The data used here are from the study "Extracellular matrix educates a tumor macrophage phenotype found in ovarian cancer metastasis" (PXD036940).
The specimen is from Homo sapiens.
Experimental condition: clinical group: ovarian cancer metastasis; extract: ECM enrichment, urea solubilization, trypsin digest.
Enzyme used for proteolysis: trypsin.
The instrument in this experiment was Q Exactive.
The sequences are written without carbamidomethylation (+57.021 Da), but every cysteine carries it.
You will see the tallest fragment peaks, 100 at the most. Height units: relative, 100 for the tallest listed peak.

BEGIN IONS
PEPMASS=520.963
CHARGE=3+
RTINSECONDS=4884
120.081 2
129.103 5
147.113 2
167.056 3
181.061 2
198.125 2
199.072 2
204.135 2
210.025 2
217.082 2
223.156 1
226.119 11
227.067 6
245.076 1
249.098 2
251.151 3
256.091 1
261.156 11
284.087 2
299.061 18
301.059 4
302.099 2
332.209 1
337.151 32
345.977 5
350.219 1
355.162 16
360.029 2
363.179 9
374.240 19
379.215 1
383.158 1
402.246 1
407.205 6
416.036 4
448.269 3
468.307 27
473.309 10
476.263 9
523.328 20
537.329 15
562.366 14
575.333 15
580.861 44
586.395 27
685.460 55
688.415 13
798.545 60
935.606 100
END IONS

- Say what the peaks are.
  129.103 [y1-H2O], 147.113 [y1], 198.125 [int PQ-CO], 204.135 [y2], 217.082 [a2], 223.156 [int HL-CO], 226.119 [int PQ], 227.067 [b2-H2O], 245.076 [b2], 251.151 [int HL], 261.156 [y3], 284.087 [b3-H2O], 302.099 [b3], 350.219 [int HLV], 363.179 [int PQH], 374.240 [y4], 383.158 [b4-H2O], 468.307 [y9^2], 473.309 [y5], 476.263 [int PQHL], 575.333 [int PQHLV], 580.861 [y11^2], 586.395 [y6], 685.460 [y7], 688.415 [int PQHLVL], 798.545 [y8], 935.606 [y9]

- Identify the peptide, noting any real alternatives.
  EDGVPQHLVLVLGGK (99%)

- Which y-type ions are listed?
  y1, y2, y3, y4, y5, y6, y7, y8, y9 and y11.

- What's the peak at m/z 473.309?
  m/z 473.309 is identified as y5, representing the last 5 residues (VLGGK), charge 1+.

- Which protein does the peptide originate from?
  Collagen alpha-3(VI) chain (COL6A3, P12111), residues 1537 to 1551.